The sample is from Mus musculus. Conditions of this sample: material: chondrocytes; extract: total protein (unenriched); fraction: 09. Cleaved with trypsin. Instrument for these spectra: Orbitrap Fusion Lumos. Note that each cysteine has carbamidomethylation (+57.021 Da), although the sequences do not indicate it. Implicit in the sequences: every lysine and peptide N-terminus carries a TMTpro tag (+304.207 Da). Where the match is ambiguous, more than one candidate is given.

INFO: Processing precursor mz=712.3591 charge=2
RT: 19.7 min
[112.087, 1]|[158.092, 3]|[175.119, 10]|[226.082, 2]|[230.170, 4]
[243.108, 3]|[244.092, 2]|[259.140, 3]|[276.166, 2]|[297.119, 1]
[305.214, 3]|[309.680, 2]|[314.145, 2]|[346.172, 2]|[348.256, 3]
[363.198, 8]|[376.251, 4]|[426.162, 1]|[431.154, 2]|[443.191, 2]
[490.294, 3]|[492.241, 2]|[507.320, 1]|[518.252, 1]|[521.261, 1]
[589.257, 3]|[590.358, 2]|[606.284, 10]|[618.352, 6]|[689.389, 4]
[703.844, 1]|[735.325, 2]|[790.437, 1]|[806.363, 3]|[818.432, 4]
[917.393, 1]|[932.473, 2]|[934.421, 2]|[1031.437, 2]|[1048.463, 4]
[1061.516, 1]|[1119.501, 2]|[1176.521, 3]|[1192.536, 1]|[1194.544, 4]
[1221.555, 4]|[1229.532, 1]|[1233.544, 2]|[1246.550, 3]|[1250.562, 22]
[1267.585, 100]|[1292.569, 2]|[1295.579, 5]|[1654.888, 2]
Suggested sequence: ANQAENESTR, probability 99%
PTMs: only the fixed ones | Monoisotopic mass: 1422.7024 Da | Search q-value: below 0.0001 | Taxon: Mus musculus | Measured neutral mass: 1422.704 Da | Order not shown by the fragments: none
Annotation:
y1 +R 175.12
y2 +T 276.17
y3 +S 363.20
y4 +E 492.24
y5 +N 606.28
y6 +E 735.33
y7 +A 806.36
y8 +Q 934.42
y9 +N 1048.46
b1 +A 376.25
b2 +N 490.29
b3 +Q 618.35
b4 +A 689.39
b5 +E 818.43
b6 +N 932.47
b7 +E 1061.52
y1-17 158.09
y2-17 259.14
y3-17 346.17
y5-17 589.26
y8-17 917.39
y9-17 1031.44
a1 348.26
a3 590.36
a5 790.44
parent-17^2+ 703.84
int NQA 314.15
int NQAE 443.19
immonium R-17 112.09
cleaved tag 305.21